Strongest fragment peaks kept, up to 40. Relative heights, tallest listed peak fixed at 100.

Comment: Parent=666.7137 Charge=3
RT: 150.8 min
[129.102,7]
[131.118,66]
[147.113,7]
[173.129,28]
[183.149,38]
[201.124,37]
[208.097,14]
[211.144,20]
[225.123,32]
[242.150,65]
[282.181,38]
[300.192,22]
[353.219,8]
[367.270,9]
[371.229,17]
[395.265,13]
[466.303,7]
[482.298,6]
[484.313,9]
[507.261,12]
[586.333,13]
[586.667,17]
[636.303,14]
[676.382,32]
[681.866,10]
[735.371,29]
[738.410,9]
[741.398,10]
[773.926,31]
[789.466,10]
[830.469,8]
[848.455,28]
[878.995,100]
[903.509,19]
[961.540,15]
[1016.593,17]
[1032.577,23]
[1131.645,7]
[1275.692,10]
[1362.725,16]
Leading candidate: LQPIALSC[Carbamidomethyl]VLNIGAC[Carbamidomethyl]KLK (prob. 0.99)
Chemical formula: C88H156N24O24S2
Error: +1.3 ppm
Explained intensity: 67%
Cleavages seen: 11 of 17
Species: Homo sapiens
Precursor neutral mass: 1997.119 Da
Fragment ions: y1-H2O (129.102), y1 (147.113), internal LS-CO (173.129), internal PI-CO (183.149), internal LS (201.124), internal PI (211.144), b2-NH3 (225.123), b2 (242.150), internal PIA (282.181), internal PIAL (395.265), internal PIALS (482.298), y16 3+ (586.333), y16 3+ isotope (586.667), y6 (676.382), y12 2+ (681.866), y13 2+ (738.410), y14 2+ (773.926), y7 (789.466), y15 2+ (830.469), y16 2+ (878.995), y8 (903.509), y9 (1016.593), y11 (1275.692), y12 (1362.725)

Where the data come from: The sample comes from Homo sapiens. Sample details: strain: K562; material: cytoplasmic fraction; extract: total protein; method: nanoLC-MS/MS Q Exactive Plus, data-dependent. Proteins were cut into peptides with trypsin. For these spectra the fragmentation method was HCD.